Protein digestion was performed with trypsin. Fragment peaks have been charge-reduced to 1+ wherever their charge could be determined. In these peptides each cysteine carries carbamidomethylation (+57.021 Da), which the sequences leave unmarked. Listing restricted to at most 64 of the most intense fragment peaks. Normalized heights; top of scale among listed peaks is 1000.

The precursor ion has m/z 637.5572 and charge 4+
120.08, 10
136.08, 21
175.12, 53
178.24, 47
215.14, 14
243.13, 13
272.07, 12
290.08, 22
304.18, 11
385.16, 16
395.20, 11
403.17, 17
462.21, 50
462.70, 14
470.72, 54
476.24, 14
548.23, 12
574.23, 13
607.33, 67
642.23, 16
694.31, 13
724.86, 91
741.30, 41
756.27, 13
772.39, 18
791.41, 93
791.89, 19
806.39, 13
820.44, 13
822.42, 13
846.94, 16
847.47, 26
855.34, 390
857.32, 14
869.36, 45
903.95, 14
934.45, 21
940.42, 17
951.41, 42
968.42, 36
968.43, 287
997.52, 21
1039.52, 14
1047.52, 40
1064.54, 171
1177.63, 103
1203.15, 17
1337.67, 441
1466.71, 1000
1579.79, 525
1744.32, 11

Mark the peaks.
- y1 +R, 175.12
- y4 +EFR, 607.33
- y7^2 +QTD, 476.24
- y8 +L, 1064.54
- y9 +I, 1177.63
- y10 +C, 1337.67
- y11 +E, 1466.71
- y12 +L, 1579.79
- y13^2 +L, 846.94
- b4, 395.20
- b7 +CAD, 741.30
- b8 +N, 855.34
- b9 +L, 968.43
- y6-NH3, 806.39
- y7-NH3, 934.45
- y8-NH3, 1047.52
- y11-H2O^2, 724.86
- int LE-CO, 215.14
- int LE, 243.13
- int EC-H2O, 272.07
- int EC, 290.08
- int FR, 304.18
- int LEC-H2O, 385.16
- int LEC, 403.17
- Imm-F, 120.08

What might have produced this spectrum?
* VSAHCADNLLECILQTDEFRR (0.99)

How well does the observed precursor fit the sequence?
Calculated m/z: 637.5574; error: -0.4 ppm.